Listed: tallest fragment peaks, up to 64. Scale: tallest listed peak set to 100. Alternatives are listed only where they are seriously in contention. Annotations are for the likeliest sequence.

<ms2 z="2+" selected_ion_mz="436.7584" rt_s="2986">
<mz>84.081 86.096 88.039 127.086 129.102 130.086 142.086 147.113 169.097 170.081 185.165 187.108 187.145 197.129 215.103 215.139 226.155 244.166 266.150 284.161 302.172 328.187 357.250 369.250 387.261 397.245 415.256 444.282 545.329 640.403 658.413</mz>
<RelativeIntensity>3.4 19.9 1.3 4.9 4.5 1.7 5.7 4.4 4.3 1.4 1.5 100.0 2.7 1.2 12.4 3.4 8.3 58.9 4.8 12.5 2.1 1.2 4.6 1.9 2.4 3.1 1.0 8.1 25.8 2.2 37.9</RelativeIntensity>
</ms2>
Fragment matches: 147.113 y1; 244.166 y2; 357.250 y3; 444.282 y4; 545.329 y5; 658.413 y6; 215.103 b2; 328.187 b3; 129.102 y1-H2O; 130.086 y1-NH3; 226.155 y2-H2O; 640.403 y6-H2O; 88.039 a1; 187.108 a2; 187.145 int. IT-CO; 197.129 int. IT-H2O; 215.139 int. IT; 284.161 int. ITS-H2O; 302.172 int. ITS; 415.256 int. ITSL; 84.081 imm(K-NH3); 86.096 imm(L/I)
Shortlist:
#1 DVITSLPK - 99%
Modifications: none
Elemental formula: C39H69N9O13
Calculated mass: 871.5015 Da
Mass error: +0.9 ppm
Intensity explained: 91%
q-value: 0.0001
From protein: Omega-6 fatty acid desaturase (KIW84_040250, A0A9D4X867)
Position in protein: 207-214
Species: Pisum sativum
Precursor neutral mass: 871.502 Da

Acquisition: Sample organism: Lathyrus oleraceus. Sample details: material: chloroplast membrane fraction; extract: sucrose gradient membrane fraction, in-gel tryptic digest. The digest was prepared with trypsin. Instrument for these spectra: Orbitrap Eclipse.